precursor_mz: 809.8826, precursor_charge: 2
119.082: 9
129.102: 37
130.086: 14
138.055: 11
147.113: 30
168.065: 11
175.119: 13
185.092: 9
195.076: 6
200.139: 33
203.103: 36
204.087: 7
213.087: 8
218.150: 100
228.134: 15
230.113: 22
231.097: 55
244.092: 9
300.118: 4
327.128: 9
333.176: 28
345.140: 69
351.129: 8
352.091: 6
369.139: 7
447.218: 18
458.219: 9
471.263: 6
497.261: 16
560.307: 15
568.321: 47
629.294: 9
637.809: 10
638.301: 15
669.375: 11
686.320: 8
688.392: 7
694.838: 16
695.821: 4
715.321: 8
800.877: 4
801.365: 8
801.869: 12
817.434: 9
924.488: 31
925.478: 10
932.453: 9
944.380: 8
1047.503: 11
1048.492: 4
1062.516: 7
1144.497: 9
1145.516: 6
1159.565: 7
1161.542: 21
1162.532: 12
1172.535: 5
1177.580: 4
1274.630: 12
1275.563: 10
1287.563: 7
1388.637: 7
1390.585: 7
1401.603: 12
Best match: TENLNDDEKLNN(deam)AK, high
Precursor error: +1.5 ppm
Matched intensity: 66%
Cleavages seen: 12 of 13
Species: Homo sapiens
Precursor neutral mass: 1617.751 Da
Order taken from the database: T1-E2
Labelled peaks:
y_1-H2O 129.102
y_1-NH3 130.086
y_1 147.113
y_2-H2O 200.139
a_2 203.103
b_2-H2O 213.087
y_2 218.150
int(NL) 228.134
b_2 231.097
int(EN) 244.092
b_3-H2O 327.128
y_3 333.176
b_3 345.140
y_4 447.218
b_4 458.219
y_5 560.307
y_11-NH3++ 629.294
y_11++ 637.809
y_12-NH3++ 686.320
y_6 688.392
y_12++ 694.838
precursor-H2O++ 800.877
precursor-NH3++ 801.365
precursor-NH3++ M+1 801.869
y_7 817.434
y_8 932.453
y_9 1047.503
y_10-NH3 1144.497
y_10 1161.542
b_10 1172.535
y_11 1274.630
b_12 1401.603

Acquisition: The analysed material came from Homo sapiens. Conditions of this sample: strain: primary erythroid progenitor (CFU-E) cells; material: whole cell lysate; clinical group: healthy donor; treatment: unstimulated, growth factor deprived; method: label-free LC-MS/MS, Q Exactive. Proteins were cut into peptides with trypsin. Acquired with HCD fragmentation.